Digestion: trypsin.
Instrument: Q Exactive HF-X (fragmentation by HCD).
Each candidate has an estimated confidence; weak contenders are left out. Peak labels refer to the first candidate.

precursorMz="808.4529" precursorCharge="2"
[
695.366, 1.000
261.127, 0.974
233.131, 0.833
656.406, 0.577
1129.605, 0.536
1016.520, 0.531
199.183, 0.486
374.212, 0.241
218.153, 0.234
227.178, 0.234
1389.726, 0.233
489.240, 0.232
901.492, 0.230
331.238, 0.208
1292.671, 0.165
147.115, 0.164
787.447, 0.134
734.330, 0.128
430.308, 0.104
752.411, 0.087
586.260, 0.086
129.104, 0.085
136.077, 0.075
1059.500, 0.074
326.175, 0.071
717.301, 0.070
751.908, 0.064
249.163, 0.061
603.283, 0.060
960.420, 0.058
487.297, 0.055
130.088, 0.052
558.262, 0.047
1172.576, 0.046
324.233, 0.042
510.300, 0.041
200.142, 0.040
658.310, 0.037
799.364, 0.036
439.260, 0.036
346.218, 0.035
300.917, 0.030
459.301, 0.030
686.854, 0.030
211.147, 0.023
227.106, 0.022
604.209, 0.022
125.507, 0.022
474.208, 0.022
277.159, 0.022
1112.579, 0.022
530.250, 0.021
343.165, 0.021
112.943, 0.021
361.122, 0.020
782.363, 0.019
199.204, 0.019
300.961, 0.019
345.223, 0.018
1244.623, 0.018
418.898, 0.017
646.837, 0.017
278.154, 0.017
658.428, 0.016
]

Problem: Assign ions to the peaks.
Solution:
m/z 147.115: y1+
m/z 218.153: y2+
m/z 331.238: y3+
m/z 430.308: y4+
m/z 656.406: y6+
m/z 787.447: y7+
m/z 901.492: y8+
m/z 1016.520: y9+
m/z 1129.605: y10+
m/z 1292.671: y11+
m/z 646.837: y11++
m/z 1389.726: y12+
m/z 695.366: y12++
m/z 751.908: y13++
m/z 227.178: b2+
m/z 324.233: b3+
m/z 487.297: b4+
m/z 129.104: y1-H2O+
m/z 130.088: y1-NH3+
m/z 200.142: y2-H2O+
m/z 1112.579: y10-NH3+
m/z 686.854: y12-NH3++
m/z 199.183: a2+
m/z 459.301: a4+
m/z 211.147: internal LP
m/z 227.106: internal PE
m/z 233.131: internal PY-CO
m/z 249.163: internal YI-CO
m/z 261.127: internal PY
m/z 277.159: internal YI
m/z 326.175: internal PEV
m/z 343.165: internal IDN
m/z 361.122: internal DNM
m/z 374.212: internal LPY
m/z 439.260: internal PEVL
m/z 474.208: internal IDNM
m/z 489.240: internal PYID
m/z 510.300: internal PEVLA
m/z 603.283: internal PYIDN
m/z 734.330: internal PYIDNM
m/z 136.077: Imm-Y
m/z 752.411: y13++ isotope

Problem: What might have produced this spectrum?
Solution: ILPYIDNMPEVLAK
Certainty: 99%

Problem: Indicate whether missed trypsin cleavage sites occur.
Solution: None.

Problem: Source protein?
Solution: UDP-N-acetylglucosamine--N-acetylmuramyl-(pentapeptide) pyrophosphoryl-undecaprenol N-acetylglucosamine transferase (murG, A0AB35FYG8, Leuconostoc gelidum), residues 248 to 261 (not unique: other genes encoding it, 1).